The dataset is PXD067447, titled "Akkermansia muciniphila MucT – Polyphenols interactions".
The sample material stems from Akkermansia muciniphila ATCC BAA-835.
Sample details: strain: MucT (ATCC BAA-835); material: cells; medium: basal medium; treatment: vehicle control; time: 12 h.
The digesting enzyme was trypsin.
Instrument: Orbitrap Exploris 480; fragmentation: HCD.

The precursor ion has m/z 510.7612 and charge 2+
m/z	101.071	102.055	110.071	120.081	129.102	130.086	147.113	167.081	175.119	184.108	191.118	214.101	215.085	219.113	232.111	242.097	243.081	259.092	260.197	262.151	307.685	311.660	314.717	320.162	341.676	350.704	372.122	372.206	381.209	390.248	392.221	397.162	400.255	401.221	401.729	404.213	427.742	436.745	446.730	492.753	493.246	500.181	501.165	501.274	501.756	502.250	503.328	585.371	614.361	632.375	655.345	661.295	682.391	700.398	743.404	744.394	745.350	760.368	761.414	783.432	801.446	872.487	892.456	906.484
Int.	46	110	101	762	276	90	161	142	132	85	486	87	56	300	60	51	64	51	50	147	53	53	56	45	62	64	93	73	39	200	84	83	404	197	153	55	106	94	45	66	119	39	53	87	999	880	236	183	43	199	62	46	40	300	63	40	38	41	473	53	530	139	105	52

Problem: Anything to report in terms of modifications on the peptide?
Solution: No.

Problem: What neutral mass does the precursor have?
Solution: Result 1019.508 Da; calc: (m/z − 1.00728) × 2.

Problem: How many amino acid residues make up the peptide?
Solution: 8 residues.

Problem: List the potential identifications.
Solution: QMEELKSR
Certainty: very high

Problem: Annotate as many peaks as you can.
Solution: y1 (175.119); y2 (262.151); y3 (390.248); y4 (503.328); y5 (632.375); y6 (761.414); y6²⁺ (381.209); y7 (892.456); y7²⁺ (446.730); y5-H2O (614.361); y5-H2O²⁺ (307.685); y6-H2O (743.404); y6-NH3 (744.394); y6-H2O²⁺ (372.206); b2-H2O (242.097); b2-NH3 (243.081); b3-NH3 (372.122); b4-H2O (500.181); b4-NH3 (501.165); a1 (101.071); a2 (232.111); p-H2O²⁺ (501.756); p-NH3²⁺ (502.250); int(EE) (259.092); immonium E (102.055)

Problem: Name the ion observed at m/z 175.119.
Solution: The annotation at m/z 175.119 is y1, which stands for the last residue (R), charge 1+.

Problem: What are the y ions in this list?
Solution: y1, y2, y3, y4, y5, y6 and y7.